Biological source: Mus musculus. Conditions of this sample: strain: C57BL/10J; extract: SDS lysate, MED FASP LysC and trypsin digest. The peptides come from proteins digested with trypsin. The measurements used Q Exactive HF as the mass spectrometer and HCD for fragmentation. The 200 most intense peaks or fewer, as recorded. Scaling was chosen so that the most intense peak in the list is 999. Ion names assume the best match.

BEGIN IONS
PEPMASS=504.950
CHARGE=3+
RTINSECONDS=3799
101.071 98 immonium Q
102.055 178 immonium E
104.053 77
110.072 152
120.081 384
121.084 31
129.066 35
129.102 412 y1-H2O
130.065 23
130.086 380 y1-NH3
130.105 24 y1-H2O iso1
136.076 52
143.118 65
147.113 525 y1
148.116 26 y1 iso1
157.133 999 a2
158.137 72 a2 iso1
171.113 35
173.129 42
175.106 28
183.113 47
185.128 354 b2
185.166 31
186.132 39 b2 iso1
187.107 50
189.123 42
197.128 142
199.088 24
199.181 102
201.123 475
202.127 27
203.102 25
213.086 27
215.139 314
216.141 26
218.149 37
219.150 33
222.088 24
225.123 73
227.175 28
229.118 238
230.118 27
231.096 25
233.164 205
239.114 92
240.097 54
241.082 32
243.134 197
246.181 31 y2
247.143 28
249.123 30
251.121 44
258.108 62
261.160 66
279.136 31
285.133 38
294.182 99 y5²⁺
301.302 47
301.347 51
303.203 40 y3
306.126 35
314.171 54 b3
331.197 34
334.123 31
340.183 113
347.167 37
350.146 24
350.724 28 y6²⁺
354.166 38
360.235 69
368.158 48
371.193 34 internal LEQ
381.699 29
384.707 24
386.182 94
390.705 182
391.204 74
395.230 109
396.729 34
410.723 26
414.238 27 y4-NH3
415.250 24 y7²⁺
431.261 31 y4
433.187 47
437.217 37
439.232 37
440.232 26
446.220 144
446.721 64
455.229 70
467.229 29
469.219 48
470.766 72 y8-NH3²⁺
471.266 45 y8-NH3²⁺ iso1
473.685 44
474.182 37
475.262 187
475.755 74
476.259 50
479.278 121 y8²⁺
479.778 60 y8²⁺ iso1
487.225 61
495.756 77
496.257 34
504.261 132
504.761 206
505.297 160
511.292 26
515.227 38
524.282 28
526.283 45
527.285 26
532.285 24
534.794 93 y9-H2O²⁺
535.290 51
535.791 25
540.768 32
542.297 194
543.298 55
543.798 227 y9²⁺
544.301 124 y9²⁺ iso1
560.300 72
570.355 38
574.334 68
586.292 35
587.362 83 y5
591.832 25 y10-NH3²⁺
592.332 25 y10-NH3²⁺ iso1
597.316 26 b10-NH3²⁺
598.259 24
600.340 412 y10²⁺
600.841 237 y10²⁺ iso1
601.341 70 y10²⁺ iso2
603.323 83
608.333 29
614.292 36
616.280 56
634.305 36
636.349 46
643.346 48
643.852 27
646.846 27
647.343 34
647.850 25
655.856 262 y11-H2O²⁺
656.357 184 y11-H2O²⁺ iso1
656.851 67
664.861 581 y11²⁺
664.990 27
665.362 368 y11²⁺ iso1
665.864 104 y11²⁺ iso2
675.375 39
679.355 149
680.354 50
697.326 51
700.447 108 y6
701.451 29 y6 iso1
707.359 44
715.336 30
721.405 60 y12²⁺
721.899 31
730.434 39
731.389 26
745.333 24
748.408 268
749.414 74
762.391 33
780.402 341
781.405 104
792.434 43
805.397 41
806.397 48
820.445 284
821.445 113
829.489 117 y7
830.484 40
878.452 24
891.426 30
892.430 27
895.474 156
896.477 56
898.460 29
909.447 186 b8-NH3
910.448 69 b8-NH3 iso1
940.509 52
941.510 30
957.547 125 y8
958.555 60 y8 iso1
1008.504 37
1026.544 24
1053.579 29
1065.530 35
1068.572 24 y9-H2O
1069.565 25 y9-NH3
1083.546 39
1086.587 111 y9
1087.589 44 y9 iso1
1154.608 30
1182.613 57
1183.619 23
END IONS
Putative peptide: ALELEQELRQGVK, secure, 99%
Elemental formula: C65H113N19O22 | Explained intensity: 43% | Bond coverage: 12 of 12 | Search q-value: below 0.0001 | Protein match: Alanine aminotransferase 1 (Gpt, Q8QZR5) | Order not fixed by the main ion series: none